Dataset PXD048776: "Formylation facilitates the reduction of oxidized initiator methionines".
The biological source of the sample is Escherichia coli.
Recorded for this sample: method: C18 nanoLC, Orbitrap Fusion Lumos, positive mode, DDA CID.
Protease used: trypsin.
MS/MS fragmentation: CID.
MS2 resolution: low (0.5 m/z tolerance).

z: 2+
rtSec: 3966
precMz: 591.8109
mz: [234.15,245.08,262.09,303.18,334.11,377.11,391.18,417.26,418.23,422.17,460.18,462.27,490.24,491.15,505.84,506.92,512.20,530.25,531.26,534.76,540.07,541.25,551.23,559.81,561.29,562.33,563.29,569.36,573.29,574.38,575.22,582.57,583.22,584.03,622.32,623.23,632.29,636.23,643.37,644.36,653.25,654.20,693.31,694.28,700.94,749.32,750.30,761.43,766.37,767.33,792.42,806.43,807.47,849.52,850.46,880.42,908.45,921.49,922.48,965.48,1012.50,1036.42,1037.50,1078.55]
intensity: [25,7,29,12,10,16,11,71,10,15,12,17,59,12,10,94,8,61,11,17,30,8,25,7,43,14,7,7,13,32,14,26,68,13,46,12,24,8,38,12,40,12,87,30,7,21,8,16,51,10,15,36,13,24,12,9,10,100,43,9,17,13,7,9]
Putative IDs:
* GIYGVAAEFGAK [99%]
Chemical formula: C55H83N13O16
Calculated monoisotopic mass: 1181.6081 Da
Error: -0.7 ppm
Source protein: Purine nucleoside phosphorylase DeoD-type (deoD, P0ABP9)
Protein positions: 185-196
Organism: Escherichia coli
Termini: one end was not made by the enzyme
What each peak is:
* 422.17 = y4
* 551.23 = y5
* 622.32 = y6
* 693.31 = y7
* 792.42 = y8
* 849.52 = y9
* 1012.50 = y10
* 506.92 = y10^2
* 334.11 = b3
* 391.18 = b4
* 490.24 = b5
* 561.29 = b6
* 632.29 = b7
* 761.43 = b8
* 908.45 = b9
* 965.48 = b10
* 1036.42 = b11
* 462.27 = a5
* 880.42 = a9
* 583.22 = p-H2O^2
* 491.15 = b5+i
* 562.33 = b6+i
* 623.23 = y6+i
* 694.28 = y7+i
* 850.46 = y9+i
* 1037.50 = b11+i